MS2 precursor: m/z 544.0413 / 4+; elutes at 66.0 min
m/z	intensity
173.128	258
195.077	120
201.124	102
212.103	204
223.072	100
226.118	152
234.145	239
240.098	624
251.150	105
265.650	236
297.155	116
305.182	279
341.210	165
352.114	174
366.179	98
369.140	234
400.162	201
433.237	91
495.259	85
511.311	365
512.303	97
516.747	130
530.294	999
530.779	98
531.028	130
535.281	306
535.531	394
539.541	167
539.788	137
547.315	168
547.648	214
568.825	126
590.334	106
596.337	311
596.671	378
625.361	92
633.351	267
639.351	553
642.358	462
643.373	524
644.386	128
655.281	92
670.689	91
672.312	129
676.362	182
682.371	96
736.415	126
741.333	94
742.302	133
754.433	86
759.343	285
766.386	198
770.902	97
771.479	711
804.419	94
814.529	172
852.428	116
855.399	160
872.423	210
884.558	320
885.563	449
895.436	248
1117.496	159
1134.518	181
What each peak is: 173.128 = int. SI-CO | 201.124 = int. SI | 226.118 = int. PQ | 234.145 = y2 | 240.098 = b2-H2O | 251.150 = int. HI | 265.650 = y5(2+) | 297.155 = int. PQA | 305.182 = y3 | 341.210 = y9(3+) | 366.179 = int. DHI | 369.140 = b3-H2O | 400.162 = int. FDH | 433.237 = y4 | 511.311 = y9(2+) | 530.294 = y5 | 539.541 = precursor-H2O(4+) | 539.788 = precursor-NH3(4+) | 547.315 = y14(3+) | 547.648 = y14(3+) iso1 | 568.825 = y10(2+) | 596.337 = y15(3+) | 596.671 = y15(3+) iso1 | 625.361 = y6-H2O | 633.351 = y11-H2O(2+) | 639.351 = y16(3+) | 642.358 = y11(2+) | 643.373 = y6 | 672.312 = b5-H2O | 759.343 = b6-H2O | 771.479 = y7 | 872.423 = b7-H2O | 884.558 = y8 | 1134.518 = b9-H2O
Call: EQEFRSIFDHIKLPQASK
Chance of being right: 99%
Next best: none
Molecular formula: C98H153N27O29 | Theoretical neutral mass: 2172.1328 Da | Intensity explained: 67% | Backbone bonds with an ion: 13 of 17 | Species: Homo sapiens

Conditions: In terms of species, the sample is from Homo sapiens. Sample details: strain: U2OS; treatment: untreated; time: 0 h; extract: His10-SUMO-2 conjugate purification (denaturing). Enzymatic digestion was performed using trypsin. Dissociation method: HCD.